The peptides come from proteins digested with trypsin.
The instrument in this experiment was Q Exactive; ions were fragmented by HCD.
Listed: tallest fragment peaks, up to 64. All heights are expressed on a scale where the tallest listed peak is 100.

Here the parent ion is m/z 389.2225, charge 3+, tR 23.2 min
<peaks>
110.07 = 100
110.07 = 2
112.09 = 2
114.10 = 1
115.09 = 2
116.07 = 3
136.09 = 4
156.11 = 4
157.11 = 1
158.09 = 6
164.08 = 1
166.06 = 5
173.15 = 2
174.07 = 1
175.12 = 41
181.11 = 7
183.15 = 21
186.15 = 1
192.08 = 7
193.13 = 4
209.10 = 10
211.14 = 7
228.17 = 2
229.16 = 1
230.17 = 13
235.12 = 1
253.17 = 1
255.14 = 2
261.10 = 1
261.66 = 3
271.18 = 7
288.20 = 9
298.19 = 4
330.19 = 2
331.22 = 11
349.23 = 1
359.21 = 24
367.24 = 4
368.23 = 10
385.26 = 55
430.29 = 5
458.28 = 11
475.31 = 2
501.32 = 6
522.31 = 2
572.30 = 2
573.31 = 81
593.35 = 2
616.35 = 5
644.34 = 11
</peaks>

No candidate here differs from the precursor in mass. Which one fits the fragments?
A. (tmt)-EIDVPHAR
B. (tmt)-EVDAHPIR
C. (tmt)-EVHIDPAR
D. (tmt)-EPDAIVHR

Chosen: B ((tmt)-EVDAHPIR).

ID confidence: high, 99%
Ions assigned:
mz,ion
110.07,immonium H
573.31,b3
385.26,y3
175.12,y1
359.21,b1
183.15,PI-CO internal
230.17,cleaved tag
644.34,b4
458.28,b2
331.22,a1
209.10,AH internal
368.23,y3-NH3
288.20,y2
181.11,AH-CO internal
271.18,y2-NH3
211.14,PI internal
158.09,y1-NH3
430.29,a2
616.35,a4
193.13,y3²⁺
367.24,y3-H2O
261.66,y4²⁺
522.31,y4
593.35,y5
112.09,immonium R-NH3
235.12,HP internal
157.11,y1-H2O